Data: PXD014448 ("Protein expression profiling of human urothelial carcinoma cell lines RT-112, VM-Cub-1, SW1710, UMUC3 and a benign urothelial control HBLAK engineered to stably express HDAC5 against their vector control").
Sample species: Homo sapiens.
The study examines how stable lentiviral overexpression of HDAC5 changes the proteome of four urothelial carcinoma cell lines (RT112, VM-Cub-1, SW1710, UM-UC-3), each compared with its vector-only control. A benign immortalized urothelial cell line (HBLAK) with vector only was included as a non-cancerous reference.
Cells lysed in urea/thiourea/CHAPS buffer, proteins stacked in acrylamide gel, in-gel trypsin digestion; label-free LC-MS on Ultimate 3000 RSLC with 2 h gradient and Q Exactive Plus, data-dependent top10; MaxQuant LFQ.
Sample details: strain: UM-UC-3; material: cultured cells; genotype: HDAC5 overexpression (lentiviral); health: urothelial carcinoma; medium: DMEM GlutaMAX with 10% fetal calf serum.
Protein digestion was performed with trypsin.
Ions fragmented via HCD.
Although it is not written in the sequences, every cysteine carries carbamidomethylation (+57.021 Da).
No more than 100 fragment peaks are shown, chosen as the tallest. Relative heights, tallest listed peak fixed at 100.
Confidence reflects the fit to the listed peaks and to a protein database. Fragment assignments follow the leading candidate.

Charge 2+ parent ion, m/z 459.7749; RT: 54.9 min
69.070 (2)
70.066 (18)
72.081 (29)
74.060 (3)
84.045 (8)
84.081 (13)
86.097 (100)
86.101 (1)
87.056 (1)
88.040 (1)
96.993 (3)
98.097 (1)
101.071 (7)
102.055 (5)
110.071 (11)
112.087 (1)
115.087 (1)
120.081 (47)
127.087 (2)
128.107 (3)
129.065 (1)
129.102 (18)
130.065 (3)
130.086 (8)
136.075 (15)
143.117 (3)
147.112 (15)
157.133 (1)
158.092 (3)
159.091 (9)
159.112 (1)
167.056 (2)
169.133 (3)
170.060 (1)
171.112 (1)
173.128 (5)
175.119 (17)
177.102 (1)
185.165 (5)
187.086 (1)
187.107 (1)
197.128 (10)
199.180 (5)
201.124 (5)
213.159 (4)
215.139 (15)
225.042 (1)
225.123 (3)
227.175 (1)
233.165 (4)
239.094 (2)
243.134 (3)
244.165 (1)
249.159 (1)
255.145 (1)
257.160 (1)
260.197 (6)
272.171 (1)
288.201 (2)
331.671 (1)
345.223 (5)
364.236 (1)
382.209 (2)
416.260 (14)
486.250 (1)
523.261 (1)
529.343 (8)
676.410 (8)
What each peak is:
72.081  V immonium
84.045  E-H2O immonium
86.097  L/I immonium
102.055  a1
112.087  R-NH3 immonium
120.081  F immonium
143.117  int AV-CO
158.092  y1-NH3
171.112  int AV
175.119  y1
215.139  a2
225.123  b2-H2O
243.134  b2
257.160  y2-NH3
345.223  y3
416.260  y4
529.343  y5
676.410  y6
First choice: ELFLAAVR
Chance of being right: 0.99
Other possibilities: n/a
Theoretical neutral mass: 917.5335 Da; Intensity explained: 56%; Bond coverage: 5 of 7; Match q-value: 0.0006; Source protein: Peroxisomal targeting signal 1 receptor (PEX5, P50542); Organism: Homo sapiens; Order not shown by the fragments: E1-L2, A6-V7